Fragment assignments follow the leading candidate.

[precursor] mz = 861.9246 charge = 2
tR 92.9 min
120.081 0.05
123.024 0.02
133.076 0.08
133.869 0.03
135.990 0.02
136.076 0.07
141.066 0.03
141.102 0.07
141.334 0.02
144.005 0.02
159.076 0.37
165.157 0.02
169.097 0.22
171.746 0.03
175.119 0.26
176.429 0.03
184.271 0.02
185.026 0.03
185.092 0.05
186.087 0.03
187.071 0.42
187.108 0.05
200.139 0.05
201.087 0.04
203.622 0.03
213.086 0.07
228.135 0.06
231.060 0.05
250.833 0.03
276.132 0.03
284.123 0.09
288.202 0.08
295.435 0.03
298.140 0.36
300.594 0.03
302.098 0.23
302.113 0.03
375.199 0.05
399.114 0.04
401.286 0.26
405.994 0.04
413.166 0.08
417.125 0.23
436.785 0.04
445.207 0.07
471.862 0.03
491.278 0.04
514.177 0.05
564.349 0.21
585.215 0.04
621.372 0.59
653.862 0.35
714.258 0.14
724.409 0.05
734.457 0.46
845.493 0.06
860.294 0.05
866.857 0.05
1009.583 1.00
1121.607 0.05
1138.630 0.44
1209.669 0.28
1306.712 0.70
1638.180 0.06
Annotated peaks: 175.119 [y1+ +R], 288.202 [y2+ +I], 401.286 [y3+ +L], 564.349 [y4+ +Y], 621.372 [y5+ +G], 734.457 [y6+ +L], 1009.583 [y8+ +FQ], 1138.630 [y9+ +E], 1209.669 [y10+ +A], 1306.712 [y11+ +P], 653.862 [y11++], 187.071 [b2+ +DA], 302.098 [b3+ +D], 417.125 [b4+ +D], 514.177 [b5+ +P], 585.215 [b6+ +A], 714.258 [b7+ +E], 845.493 [y7-NH3+], 1121.607 [y9-NH3+], 399.114 [b4-H2O+], 159.076 [a2+], 141.102 [internal PA-CO], 169.097 [internal PA], 185.092 [internal DP-CO], 201.087 [internal AE], 213.086 [internal DP], 231.060 [internal DD], 276.132 [internal FQ], 284.123 [internal DPA], 298.140 [internal PAE], 413.166 [internal DPAE], 445.207 [internal PAEF], 120.081 [imm. F], 136.076 [imm. Y]
Ranking:
* DADDPAEFQLGYLIR (confident, 99%)
Chemical formula: C77H115N19O26
Calculated monoisotopic mass: 1721.8261 Da
Bonds covered: 12 of 14
Taxon: Candidatus Thiodictyon
Measured neutral mass: 1721.835 Da
Order taken from the database: D1-A2, F8-Q9

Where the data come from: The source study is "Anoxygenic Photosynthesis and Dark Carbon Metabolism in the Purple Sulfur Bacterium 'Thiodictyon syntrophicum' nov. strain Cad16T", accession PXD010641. Species sampled: Candidatus Thiodictyon syntrophicum str. Cad16. Proteolysis: trypsin. The spectra come from Q Exactive, and fragmentation was by HCD.